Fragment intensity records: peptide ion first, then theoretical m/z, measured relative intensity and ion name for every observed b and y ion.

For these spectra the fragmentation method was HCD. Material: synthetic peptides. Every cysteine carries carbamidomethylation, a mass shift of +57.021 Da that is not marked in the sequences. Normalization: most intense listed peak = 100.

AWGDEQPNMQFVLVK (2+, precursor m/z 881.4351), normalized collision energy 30
147.113 (17) <y1>
246.181 (10) <y2>
258.124 (33) <b2>
359.265 (14) <y3>
430.172 (11) <b4>
458.334 (7) <y4>
538.302 (7) <y9++>
559.215 (8) <b5>
605.402 (7) <y5>
687.273 (6) <b6>
1075.597 (100) <y9>
1203.655 (10) <y10>
1332.698 (11) <y11>
1504.746 (22) <y13>

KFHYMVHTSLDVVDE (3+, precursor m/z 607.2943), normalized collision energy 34
148.060 (89) <y1>
263.087 (70) <y2>
276.171 (5) <b2>
354.170 (1) <b5++>
362.156 (2) <y3>
413.230 (8) <b3>
472.234 (7) <b7++>
522.758 (8) <b8++>
557.275 (8) <y10++>
566.274 (8) <b9++>
576.293 (4) <b4>
622.816 (5) <b10++>
680.329 (100) <b11++>
707.333 (6) <b5>
729.864 (23) <b12++>
779.398 (3) <b13++>
806.402 (5) <b6>
836.911 (3) <b14++>
943.461 (4) <b7>

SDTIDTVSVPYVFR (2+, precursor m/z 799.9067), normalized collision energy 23
175.119 (3) <y1>
203.066 (3) <b2>
304.114 (24) <b3>
322.187 (8) <y2>
417.198 (8) <b4>
421.256 (2) <y3>
532.225 (10) <b5>
584.319 (2) <y4>
633.273 (11) <b6>
648.353 (1) <y11++>
681.372 (90) <y5>
698.877 (1) <y12++>
732.341 (11) <b7>
780.440 (21) <y6>
819.373 (5) <b8>
867.472 (100) <y7>
918.441 (2) <b9>
966.541 (26) <y8>
1067.588 (20) <y9>
1182.615 (42) <y10>
1295.699 (4) <y11>
1396.747 (1) <y12>

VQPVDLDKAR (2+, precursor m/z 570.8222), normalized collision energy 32
175.119 (3) <y1>
228.134 (32) <b2>
246.156 (1) <y2>
325.187 (1) <b3>
359.198 (2) <y6++>
374.251 (9) <y3>
408.732 (3) <y7++>
424.255 (1) <b4>
448.248 (1) <b8++>
457.259 (78) <y8++>
489.278 (3) <y4>
521.288 (1) <y9++>
602.362 (9) <y5>
717.389 (19) <y6>
767.393 (13) <b7>
816.457 (6) <y7>
895.488 (1) <b8>
913.510 (100) <y8>

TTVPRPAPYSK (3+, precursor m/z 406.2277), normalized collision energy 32
147.113 (31) <y1>
199.108 (6) <y3++>
203.103 (27) <b2>
234.145 (49) <y2>
247.634 (1) <y4++>
326.692 (1) <b6++>
362.211 (1) <b7++>
397.208 (6) <y3>
409.730 (2) <y7++>
458.256 (100) <y8++>
494.261 (17) <y4>
507.790 (41) <y9++>
558.314 (13) <y10++>
565.298 (2) <y5>
662.351 (15) <y6>
723.415 (3) <b7>
818.452 (2) <y7>
820.468 (1) <b8>
915.505 (35) <y8>

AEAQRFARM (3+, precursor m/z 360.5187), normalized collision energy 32
150.058 (18) <y1>
201.087 (16) <b2>
306.159 (5) <y2>
340.687 (4) <y5++>
377.197 (15) <y3>
404.716 (8) <y6++>
440.235 (100) <y7++>
504.756 (44) <y8++>
524.265 (31) <y4>

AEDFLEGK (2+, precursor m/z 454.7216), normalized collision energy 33
147.113 (43) <y1>
201.087 (59) <b2>
204.134 (57) <y2>
297.168 (5) <y5++>
316.114 (16) <b3>
333.177 (41) <y3>
446.261 (33) <y4>
593.329 (30) <y5>
708.356 (100) <y6>
837.399 (20) <y7>

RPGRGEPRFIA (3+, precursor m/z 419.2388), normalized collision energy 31
203.139 (4) <y2>
234.146 (8) <b4++>
254.161 (8) <b2>
262.656 (3) <b5++>
311.183 (4) <b3>
327.178 (40) <b6++>
375.704 (5) <b7++>
453.754 (3) <b8++>
501.778 (3) <y9++>
527.289 (3) <b9++>
550.304 (100) <y10++>
603.361 (67) <y5>
732.404 (2) <y6>
789.425 (10) <y7>

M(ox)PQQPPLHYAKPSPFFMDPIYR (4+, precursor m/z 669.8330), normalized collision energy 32
175.119 (16) <y1>
245.095 (5) <b2>
274.663 (10) <y4++>
338.182 (5) <y2>
373.154 (3) <b3>
451.266 (3) <y3>
473.234 (3) <b8++>
501.213 (7) <b4>
548.319 (100) <y4>
593.292 (8) <y9++>
623.643 (2) <y15+++>
654.332 (4) <b11++>
663.346 (24) <y5>
693.689 (2) <y17+++>
726.040 (7) <y18+++>
746.374 (2) <b13++>
749.382 (2) <y12++>
784.900 (2) <y13++>
794.387 (21) <y6>
808.402 (4) <b7>
843.763 (3) <y21+++>
866.432 (3) <y14++>
934.961 (4) <y15++>
941.455 (25) <y7>
991.503 (5) <y16++>
1088.523 (12) <y8>
1088.556 (12) <y18++>
1113.529 (20) <b19++>
1185.576 (6) <y9>
1369.661 (7) <y11>